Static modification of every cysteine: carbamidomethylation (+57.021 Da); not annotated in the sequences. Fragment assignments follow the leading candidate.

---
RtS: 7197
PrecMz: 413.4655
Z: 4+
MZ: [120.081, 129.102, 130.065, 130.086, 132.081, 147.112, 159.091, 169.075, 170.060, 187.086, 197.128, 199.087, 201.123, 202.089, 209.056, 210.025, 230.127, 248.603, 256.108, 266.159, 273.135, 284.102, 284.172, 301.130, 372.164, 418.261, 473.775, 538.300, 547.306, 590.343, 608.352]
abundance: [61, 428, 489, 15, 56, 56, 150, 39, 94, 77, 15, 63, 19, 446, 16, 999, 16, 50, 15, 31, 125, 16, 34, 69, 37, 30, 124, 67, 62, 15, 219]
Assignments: y1 +K (147.112) | y2 +H (284.172) | y5 +PQV (608.352) | y7 2+ +VK (418.261) | y9 2+ +EE (547.306) | b2 +NW (301.130) | b3 +A (372.164) | y1-H2O (129.102) | y1-NH3 (130.086) | y2-H2O (266.159) | y8-H2O 2+ (473.775) | y9-H2O 2+ (538.300) | b2-NH3 (284.102) | a2 (273.135) | immonium W (159.091)
Rank 1: NWAWEEVKPQVHK
Est. probability: 0.99
Close rivals: none found
Mods: none; Formula: C77H111N21O20; Share of listed intensity explained: 37%; Cleavages seen: 7 of 12; From protein: Adenosylhomocysteinase (ahcY, A5WA09); Residues: 336-348; Organism: Pseudomonas putida; Observed mass: 1649.833 Da

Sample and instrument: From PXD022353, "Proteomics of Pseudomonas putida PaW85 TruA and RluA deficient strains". The sample originates from Pseudomonas putida KT2440. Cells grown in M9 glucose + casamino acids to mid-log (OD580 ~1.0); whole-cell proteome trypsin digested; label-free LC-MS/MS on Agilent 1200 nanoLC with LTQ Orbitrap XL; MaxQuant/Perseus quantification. Proteolysis was carried out with trypsin. For these measurements the instrument was LTQ Orbitrap XL.